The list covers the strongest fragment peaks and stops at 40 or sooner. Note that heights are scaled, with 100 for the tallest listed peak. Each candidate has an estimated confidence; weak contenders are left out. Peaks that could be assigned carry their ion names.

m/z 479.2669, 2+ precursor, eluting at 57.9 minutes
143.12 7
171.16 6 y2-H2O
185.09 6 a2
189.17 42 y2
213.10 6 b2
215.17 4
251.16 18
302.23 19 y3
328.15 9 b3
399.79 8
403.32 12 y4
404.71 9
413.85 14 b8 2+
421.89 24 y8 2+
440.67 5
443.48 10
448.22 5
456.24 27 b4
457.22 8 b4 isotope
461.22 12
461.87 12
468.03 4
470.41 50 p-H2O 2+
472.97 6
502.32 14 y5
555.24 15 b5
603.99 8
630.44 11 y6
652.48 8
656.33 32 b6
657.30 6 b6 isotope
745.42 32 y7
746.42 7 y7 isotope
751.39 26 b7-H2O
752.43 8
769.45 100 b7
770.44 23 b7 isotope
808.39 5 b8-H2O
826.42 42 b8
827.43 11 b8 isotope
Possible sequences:
* DPDKVTIGL (confidence 0.99)
Calculated mass: 956.5179 Da
Precursor error: +1.4 ppm
Intensity explained: 81%
Bonds covered: 8 of 8
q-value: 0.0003
Protein: Inter-alpha-trypsin inhibitor heavy chain H4 (ITIH4, Q14624)
Protein positions: 839-847

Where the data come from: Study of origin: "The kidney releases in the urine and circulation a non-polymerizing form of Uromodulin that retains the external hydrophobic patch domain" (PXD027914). Source species: Homo sapiens. The proteins underwent chymotrypsin digestion. The experiment used CID for fragmentation. Low-resolution MS/MS; allow 0.5 m/z on fragment masses.